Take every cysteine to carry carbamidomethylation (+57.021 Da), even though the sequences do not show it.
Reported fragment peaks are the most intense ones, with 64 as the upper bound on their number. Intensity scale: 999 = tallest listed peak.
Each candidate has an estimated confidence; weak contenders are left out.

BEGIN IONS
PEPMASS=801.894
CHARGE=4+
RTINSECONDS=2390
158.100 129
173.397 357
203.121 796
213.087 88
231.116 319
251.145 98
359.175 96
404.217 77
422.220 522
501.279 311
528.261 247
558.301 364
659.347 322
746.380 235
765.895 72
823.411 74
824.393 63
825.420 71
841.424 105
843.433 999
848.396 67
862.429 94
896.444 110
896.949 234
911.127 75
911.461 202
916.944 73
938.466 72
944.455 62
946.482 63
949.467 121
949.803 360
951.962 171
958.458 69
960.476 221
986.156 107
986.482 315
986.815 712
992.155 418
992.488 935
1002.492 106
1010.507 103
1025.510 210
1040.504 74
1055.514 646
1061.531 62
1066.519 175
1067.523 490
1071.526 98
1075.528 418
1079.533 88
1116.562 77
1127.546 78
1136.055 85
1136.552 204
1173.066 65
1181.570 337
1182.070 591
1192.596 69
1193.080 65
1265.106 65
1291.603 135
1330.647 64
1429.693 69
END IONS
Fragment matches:
y5: 501.279
y5^2: 251.145
y6 +G: 558.301
y7 +T: 659.347
y8 +S: 746.380
y9 +P: 843.433
y9^2: 422.220
y10 +D: 958.458
y11 +P: 1055.514
y11^2: 528.261
y14 +FGA: 1330.647
y18^2: 848.396
y22^2: 1067.523
y23^2 +H: 1136.055
y24^2 +L: 1192.596
y27^3 +FSL: 911.127
y28^3 +D: 949.467
y29^3 +Q: 992.155
b2 +MV: 231.116
b3 +Q: 359.175
b9: 1071.526
b20^2: 1075.528
b22^2 +PD: 1181.570
y9-H2O: 825.420
y23-NH3^2: 1127.546
b18-H2O^2: 1002.492
b20-H2O^2: 1066.519
b22-NH3^2: 1173.066
b24-NH3^2: 1265.106
a2: 203.121
internal PD: 213.087
y27^3 isotope: 911.461
y28^3 isotope: 949.803
y29^3 isotope: 992.488
y23^2 isotope: 1136.552
b22^2 isotope: 1182.070
First choice: MVQDFSLLHPLIDGHGNFGAPDPSTGPAASR (prob. 99%)
Mods: none
Chemical formula: C141H214N40O44S
Explained intensity: 72%
Order not shown by the fragments: M1-V2, F5-L7, P10-D13, G14-N17, F18-A20, P27-R31

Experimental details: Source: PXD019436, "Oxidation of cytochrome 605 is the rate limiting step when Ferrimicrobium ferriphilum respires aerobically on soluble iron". Species of origin: Ferrimicrobium acidiphilum DSM 19497. Recorded for this sample: run type: fraction series; strain: DSM 19497; material: cells; fraction: basic reverse phase fraction 03. The protease used was trypsin. MS2 spectra: HCD, acquired on Orbitrap Fusion.